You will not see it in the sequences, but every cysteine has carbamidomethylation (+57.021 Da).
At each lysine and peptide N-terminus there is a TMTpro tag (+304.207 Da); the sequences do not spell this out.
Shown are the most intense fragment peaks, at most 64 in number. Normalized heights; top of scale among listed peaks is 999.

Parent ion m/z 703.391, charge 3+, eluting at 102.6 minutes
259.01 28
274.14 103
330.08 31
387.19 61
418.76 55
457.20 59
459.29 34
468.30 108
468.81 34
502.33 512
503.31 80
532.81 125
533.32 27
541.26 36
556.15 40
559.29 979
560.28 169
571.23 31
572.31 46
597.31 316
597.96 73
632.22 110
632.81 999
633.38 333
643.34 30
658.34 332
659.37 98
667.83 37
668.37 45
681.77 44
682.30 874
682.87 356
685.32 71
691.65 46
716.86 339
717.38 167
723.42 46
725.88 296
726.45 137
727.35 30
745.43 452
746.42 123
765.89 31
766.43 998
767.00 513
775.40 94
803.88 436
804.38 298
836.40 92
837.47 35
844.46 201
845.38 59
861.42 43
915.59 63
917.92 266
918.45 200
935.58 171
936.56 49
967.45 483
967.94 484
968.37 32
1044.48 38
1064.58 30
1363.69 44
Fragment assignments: 274.14 = y2 +VR; 387.19 = y3 +L; 502.33 = y4 +D; 559.29 = y5 +G; 658.34 = y6 +V; 745.43 = y7 +S; 844.46 = y8 +V; 915.59 = y9 +A; 1044.48 = y10 +E; 723.42 = b4; 836.40 = b5 +L; 935.58 = b6 +V; 468.30 = b6²⁺; 1064.58 = b7 +E; 532.81 = b7²⁺; 597.31 = b8²⁺ +E; 632.81 = b9²⁺ +A; 1363.69 = b10 +V; 682.30 = b10²⁺; 725.88 = b11²⁺ +S; 775.40 = b12²⁺ +V; 803.88 = b13²⁺ +G; 861.42 = b14²⁺ +D; 917.92 = b15²⁺ +L; 967.94 = b16²⁺ +V; 541.26 = y5-H2O; 716.86 = b11-H2O²⁺; 766.43 = b12-H2O²⁺; 503.31 = y4+i; 560.28 = y5+i; 659.37 = y6+i; 746.42 = y7+i; 837.47 = b5+i; 845.38 = y8+i; 936.56 = b6+i
Matches:
1) LM(+15.99)SALVEEAVSVGDLVR: 0.99
Modified residues: oxidation on M2
Formula: C85[13C]7H159N21[15N]2O30S
Explained intensity: 73%
Measured neutral mass: 2107.151 Da

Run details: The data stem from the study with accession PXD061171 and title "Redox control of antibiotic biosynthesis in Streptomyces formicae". Organism of origin: Streptomyces formicae. Recorded for this sample: material: whole-cell biomass; medium: SFM agar; time: 5 days growth. Proteolysis was carried out with trypsin. Instrument: Orbitrap Eclipse; fragmentation: CID. The fragment scans are low resolution (about ±0.5 m/z).